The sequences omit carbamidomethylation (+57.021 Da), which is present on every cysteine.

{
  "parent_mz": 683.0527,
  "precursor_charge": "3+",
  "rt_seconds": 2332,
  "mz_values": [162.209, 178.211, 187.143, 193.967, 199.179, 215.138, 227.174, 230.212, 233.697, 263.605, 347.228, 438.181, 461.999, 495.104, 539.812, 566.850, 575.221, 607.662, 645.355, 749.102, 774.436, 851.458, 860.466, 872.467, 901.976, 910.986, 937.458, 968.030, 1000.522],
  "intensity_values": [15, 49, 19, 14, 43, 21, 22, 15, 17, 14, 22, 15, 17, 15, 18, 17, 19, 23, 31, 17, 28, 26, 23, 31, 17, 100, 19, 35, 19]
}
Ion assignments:
910.986 → y16^2
199.179 → a2
645.355 → y17^3
774.436 → y13^2
851.458 → y15-H2O^2
607.662 → y16^3
860.466 → y15^2
347.228 → y3
227.174 → b2
901.976 → y16-H2O^2
What it could be:
- ILTGDKVRVELTPYDLSK - 0.60
Neutral mass: 2046.136 Da

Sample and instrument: Proteins were proteolysed with trypsin. Fragment spectra were generated by HCD and measured on Orbitrap Fusion Lumos.